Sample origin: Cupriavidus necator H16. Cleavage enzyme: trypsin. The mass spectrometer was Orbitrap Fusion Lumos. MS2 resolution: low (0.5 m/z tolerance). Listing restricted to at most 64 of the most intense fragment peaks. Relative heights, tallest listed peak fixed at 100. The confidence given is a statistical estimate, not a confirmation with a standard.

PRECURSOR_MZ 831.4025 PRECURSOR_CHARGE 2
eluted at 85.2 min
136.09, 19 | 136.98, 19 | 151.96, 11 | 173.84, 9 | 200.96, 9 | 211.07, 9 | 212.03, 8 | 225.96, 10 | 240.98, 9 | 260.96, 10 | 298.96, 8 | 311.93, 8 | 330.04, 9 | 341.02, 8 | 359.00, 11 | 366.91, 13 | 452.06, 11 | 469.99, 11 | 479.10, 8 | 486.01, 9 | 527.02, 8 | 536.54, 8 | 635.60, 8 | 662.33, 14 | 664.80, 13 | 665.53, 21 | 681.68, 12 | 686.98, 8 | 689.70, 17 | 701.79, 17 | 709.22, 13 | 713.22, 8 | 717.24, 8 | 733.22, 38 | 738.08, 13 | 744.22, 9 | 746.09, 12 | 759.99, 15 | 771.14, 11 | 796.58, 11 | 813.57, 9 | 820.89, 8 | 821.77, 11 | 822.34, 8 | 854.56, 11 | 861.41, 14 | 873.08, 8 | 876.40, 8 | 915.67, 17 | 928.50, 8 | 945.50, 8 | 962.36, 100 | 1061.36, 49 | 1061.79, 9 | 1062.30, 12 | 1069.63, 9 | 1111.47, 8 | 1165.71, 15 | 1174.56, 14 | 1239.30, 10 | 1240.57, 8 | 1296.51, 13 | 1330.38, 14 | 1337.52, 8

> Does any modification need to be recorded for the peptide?
The answer is no.

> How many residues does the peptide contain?
The peptide is 16 residues long.

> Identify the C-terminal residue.
Arginine [R].

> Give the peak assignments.
962.36  y9
1061.36  y10
733.22  y7
1174.56  y11
861.41  y8
662.33  y6
359.00  b4
469.99  b5-H2O
717.24  y13(2+)
822.34  parent-H2O(2+)
341.02  b4-H2O
945.50  y9-NH3

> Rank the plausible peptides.
* GGDEELVTQAAETSVR | confident